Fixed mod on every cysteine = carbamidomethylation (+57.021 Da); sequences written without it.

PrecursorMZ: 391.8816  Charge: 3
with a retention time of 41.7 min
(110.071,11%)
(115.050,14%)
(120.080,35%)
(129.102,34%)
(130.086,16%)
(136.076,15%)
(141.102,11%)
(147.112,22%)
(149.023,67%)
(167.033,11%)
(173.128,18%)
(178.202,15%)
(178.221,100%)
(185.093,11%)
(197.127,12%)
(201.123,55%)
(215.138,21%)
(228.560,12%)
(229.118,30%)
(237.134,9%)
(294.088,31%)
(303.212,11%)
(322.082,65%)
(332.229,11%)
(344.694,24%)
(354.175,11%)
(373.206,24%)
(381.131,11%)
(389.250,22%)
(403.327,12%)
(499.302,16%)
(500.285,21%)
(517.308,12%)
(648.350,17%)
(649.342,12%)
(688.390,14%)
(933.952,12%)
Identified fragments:
147.112	y(1)+ +K
389.250	y(2)+ +K[GG]
517.308	y(3)+ +Q
648.350	y(4)+ +M
373.206	y(5)++ +P
229.118	b(2)+ +VE
129.102	y(1)-H2O+
130.086	y(1)-NH3+
499.302	y(3)-H2O+
500.285	y(3)-NH3+
201.123	a(2)+
Peptide call: VELSPMQK[GG]K (very high, 99%)
Modifications: a diglycine remnant of ubiquitin on K8
Elemental formula: C50H88N14O16S
Monoisotopic mass: 1172.6223 Da
Error: +0.5 ppm
Matched intensity: 32%
Backbone bonds with an ion: 6 of 8
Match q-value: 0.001
Residues the ladder does not order: V1-E2, L3-S4

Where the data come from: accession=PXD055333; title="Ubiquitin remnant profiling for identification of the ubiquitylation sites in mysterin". The sample analysed here came from Homo sapiens. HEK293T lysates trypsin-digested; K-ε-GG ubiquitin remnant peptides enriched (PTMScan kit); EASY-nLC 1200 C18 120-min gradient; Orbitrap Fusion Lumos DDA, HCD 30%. Digest: trypsin. Spectra were recorded on Orbitrap Fusion Lumos using HCD fragmentation.